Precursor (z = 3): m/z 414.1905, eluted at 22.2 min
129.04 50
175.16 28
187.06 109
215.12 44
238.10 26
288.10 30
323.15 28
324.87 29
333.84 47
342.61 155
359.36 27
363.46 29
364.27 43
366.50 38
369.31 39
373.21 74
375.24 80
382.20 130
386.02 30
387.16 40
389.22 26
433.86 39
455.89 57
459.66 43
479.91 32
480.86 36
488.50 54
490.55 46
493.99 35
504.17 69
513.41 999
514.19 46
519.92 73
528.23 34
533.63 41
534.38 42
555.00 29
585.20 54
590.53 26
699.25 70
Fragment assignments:
  323.15 b3+
  369.31 b7++
  375.24 y3+
  433.86 b8++
  504.17 y4+
  528.23 y9++
Top candidate: ANHPMDAEVT(+27.99)K
Certainty: 75%
Also possible: ANHPMDAEVTK(+27.99) (15%)
The site of the modification is ambiguous.
Neutral mass: 1239.550 Da

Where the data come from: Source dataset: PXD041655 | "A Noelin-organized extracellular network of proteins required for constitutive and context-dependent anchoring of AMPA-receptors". Species in the dataset: Mus musculus and Rattus norvegicus. Experimental condition: method: Orbitrap Elite, nanoLC-MS/MS, CID top-10, positive; genotype: wild type; treatment: affinity purification with anti-GluA1-4 antibody mix. Peptides were produced with trypsin as the protease. Fragmentation method: CID. MS2 resolution: low (0.5 m/z tolerance).